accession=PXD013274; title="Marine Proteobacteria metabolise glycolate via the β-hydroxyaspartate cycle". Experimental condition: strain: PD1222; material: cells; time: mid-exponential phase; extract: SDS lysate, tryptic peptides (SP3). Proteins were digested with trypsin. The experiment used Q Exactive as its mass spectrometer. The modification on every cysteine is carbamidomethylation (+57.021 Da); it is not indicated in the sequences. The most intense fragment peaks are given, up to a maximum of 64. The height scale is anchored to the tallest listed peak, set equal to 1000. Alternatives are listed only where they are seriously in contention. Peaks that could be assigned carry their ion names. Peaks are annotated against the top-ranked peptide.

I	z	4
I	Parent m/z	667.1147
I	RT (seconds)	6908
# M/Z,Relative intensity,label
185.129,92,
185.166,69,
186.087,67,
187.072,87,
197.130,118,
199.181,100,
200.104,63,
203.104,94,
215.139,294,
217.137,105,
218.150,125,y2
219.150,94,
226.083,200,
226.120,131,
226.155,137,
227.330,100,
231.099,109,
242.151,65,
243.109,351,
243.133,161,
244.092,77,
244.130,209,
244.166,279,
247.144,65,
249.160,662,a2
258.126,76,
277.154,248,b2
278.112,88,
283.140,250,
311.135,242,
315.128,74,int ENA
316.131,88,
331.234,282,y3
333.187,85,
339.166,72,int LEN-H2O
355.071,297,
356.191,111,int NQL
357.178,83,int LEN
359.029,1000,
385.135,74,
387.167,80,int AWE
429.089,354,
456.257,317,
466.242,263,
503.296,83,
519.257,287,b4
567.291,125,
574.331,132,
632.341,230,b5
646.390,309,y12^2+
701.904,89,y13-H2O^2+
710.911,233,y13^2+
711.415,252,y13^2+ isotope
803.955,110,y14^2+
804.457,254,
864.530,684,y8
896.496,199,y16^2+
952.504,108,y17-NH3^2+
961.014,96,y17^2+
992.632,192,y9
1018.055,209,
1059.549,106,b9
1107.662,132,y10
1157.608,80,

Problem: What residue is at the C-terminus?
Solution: K, lysine.

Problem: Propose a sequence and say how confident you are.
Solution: IYNQLLENAWEAIDKPVTHVIAK (prob. 99%)